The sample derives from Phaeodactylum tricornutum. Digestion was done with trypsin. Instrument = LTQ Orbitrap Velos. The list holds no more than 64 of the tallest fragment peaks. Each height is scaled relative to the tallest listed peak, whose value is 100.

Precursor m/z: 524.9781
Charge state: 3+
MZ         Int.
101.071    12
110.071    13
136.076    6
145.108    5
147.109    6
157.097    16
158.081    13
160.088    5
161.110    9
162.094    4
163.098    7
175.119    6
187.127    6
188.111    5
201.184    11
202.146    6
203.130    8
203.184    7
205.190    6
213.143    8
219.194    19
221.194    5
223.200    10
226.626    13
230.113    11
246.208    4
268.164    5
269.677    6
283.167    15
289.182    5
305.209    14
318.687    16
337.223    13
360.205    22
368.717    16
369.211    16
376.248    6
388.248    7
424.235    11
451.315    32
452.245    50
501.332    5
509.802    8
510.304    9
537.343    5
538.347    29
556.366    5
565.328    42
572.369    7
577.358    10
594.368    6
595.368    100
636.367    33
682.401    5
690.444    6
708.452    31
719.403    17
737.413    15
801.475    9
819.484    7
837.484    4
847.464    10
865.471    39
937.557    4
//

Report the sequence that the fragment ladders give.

The precursor sits at m/z 524.9781 with charge 3+, so the neutral mass is 1571.912 Da.

y series from the C-terminal end, starting value H2O + H+ (19.018):
y1 451.315: +432.297 = K(+304.21)
y2 538.347: +87.032 = S
y3 595.368: +57.021 = G
y4 708.452: +113.084 = L/I
y6 937.557: +229.105 = a gap (could be Q + T, in either order)
MH+ minus the last y ion: 635.36 = a stretch of undetermined residues

b ladder from the N-terminus, baseline proton = 1.007:
b1 452.245: +451.238 = M(+15.99) with the terminal +304.21
b2 565.328: +113.083 = L/I
b3 636.367: +71.039 = A
b4 737.413: +101.046 = T
b5 865.471: +128.058 = Q

Match: [iTRAQ8plex]-M[Oxidation]LATQIGSK[iTRAQ8plex], calculated mass 1571.917 Da. Telling L from I takes more than these masses.

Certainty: very high
Ion assignments: 101.071 is imm Q; 230.113 is int. TQ; 269.677 is y2(2+); 289.182 is y3-H2O(2+); 305.209 is tag ion; 451.315 is y1; 452.245 is b1; 501.332 is b2-CH4SO; 538.347 is y2; 565.328 is b2; 572.369 is b3-CH4SO; 577.358 is y3-H2O; 595.368 is y3; 636.367 is b3; 690.444 is y4-H2O; 708.452 is y4; 719.403 is b4-H2O; 737.413 is b4; 801.475 is b5-CH4SO; 819.484 is y5-NH3; 847.464 is b5-H2O; 865.471 is b5; 937.557 is y6